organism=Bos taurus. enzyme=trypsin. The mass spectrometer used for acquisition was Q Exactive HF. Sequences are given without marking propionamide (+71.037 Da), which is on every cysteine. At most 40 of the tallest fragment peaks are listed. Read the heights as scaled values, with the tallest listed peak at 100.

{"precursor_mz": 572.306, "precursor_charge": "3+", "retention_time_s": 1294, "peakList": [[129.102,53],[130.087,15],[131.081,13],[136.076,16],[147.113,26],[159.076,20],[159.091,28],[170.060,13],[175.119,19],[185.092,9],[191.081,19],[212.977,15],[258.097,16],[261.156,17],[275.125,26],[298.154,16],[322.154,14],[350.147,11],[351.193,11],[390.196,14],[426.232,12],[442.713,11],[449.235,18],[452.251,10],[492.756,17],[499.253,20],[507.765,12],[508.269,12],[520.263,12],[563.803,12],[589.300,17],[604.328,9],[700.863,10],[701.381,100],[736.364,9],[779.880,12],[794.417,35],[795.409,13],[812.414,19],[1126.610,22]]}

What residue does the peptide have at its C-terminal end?
K = lysine.

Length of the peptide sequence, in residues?
Number of residues: 15.

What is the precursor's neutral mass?
The calculation (m/z − 1.00728) × 3 returns 1713.896 Da.

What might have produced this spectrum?
WKHHPSIQPTLEGGK
Conf.: 99%

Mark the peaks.
129.102 (y1-H2O) | 130.087 (y1-NH3) | 131.081 (y3^2+) | 147.113 (y1) | 159.091 (Imm-W) | 185.092 (internal PS) | 261.156 (y3) | 275.125 (internal HH) | 298.154 (b2-NH3) | 351.193 (y7^2+) | 390.196 (y4) | 426.232 (internal PSIQ) | 499.253 (b8-NH3^2+) | 507.765 (b8^2+) | 508.269 (b8^2+ 13C) | 563.803 (y11^2+) | 589.300 (b4) | 604.328 (y6) | 700.863 (y13^2+) | 701.381 (y7) | 812.414 (y8-NH3) | 1126.610 (y11)

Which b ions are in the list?
b4 and b8.